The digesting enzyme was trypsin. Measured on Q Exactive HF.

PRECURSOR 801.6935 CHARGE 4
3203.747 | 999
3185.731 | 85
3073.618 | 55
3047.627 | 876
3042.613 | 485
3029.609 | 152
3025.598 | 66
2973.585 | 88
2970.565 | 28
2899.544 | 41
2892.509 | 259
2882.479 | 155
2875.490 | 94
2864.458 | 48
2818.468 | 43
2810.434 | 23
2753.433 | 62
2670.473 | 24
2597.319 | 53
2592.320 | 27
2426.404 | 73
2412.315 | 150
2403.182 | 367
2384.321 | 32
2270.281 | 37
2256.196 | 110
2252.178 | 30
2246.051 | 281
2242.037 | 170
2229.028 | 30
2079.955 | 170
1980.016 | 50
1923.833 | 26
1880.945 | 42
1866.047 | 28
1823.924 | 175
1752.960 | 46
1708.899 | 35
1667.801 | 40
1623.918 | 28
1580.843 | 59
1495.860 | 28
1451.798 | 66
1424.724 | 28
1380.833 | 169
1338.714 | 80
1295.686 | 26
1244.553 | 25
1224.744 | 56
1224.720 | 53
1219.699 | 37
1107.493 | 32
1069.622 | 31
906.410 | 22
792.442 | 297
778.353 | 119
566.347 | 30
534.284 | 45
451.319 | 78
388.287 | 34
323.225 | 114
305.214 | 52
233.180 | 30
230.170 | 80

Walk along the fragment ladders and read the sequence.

In neutral form, the 4+ precursor at m/z 801.6935 has a mass of 3202.745 Da.

y-ion ladder, read starting at the C-terminus, from H2O plus a proton (19.018):
y1 451.319: +432.301 = K(+304.21)
y2 566.347: +115.028 = D
y4 792.442: +226.095 = a gap consistent with E + P
y5 1224.744: +432.302 = K(+304.21)
y? 1380.833: +156.089 = a gap consistent with R, or G + V
y? 1495.860: +115.027 = D
y? 1623.918: +128.058 = Q
y? 1752.960: +129.042 = E
y? 1866.047: +113.087 = L/I
y? 2426.404: +560.357 = a gap consistent with K(+304.21) + Q
y? 2670.473: +244.069 = a gap consistent with D + E, or M(+15.99) + P
From the end of the y ladder to the whole peptide (MH+): 533.28 = a gap consistent with D + N, after taking off the terminal +304.21

b series, N-terminal residue first, counted from a proton (1.007):
b2 534.284: +533.277 = a gap consistent with D + N, after taking off the terminal +304.21
b4 778.353: +244.069 = a gap consistent with D + E, or M(+15.99) + P
b5 906.410: +128.057 = Q
b6 1338.714: +432.304 = K(+304.21)
b7 1451.798: +113.084 = L/I
b8 1580.843: +129.045 = E
b9 1708.899: +128.056 = Q
b10 1823.924: +115.025 = D
b11 1880.945: +57.021 = G
b12 1980.016: +99.071 = V
b13 2412.315: +432.299 = K(+304.21)
b? 2753.433: +341.118 = a stretch that the mass alone does not identify
Between the last b ion and the whole peptide (MH+ - H2O): 432.31 = K(+304.21)

That gives [533.277 Da][244.069 Da]QK[TMTpro]LEQDGVK[TMTpro][226.095 Da]DK[TMTpro]; these steps do not settle the rest. L = Leu or Ile.

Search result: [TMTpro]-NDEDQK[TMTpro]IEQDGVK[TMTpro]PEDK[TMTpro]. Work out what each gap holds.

Gap 533.277 -> [TMTpro]-ND (533.277)
Gap 244.069 -> ED (244.070)
Gap 226.095 -> PE (226.095)
Total: 3202.746 Da calculated, 3202.745 Da from the precursor.

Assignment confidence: 0.99
Assigned peaks: {"451.32": "y_1", "566.35": "y_2", "792.44": "y_4", "1224.74": "y_5", "1380.83": "y_7", "1495.86": "y_8", "1623.92": "y_9", "1752.96": "y_10", "1866.05": "y_11", "2426.40": "y_13", "2670.47": "y_15", "534.28": "b_2", "778.35": "b_4", "906.41": "b_5", "1338.71": "b_6", "1451.80": "b_7", "1580.84": "b_8", "1708.90": "b_9", "1823.92": "b_10", "1880.95": "b_11", "1980.02": "b_12", "2412.32": "b_13", "2753.43": "b_16", "2384.32": "a_13", "3203.75": "precursor", "305.21": "whole tag"}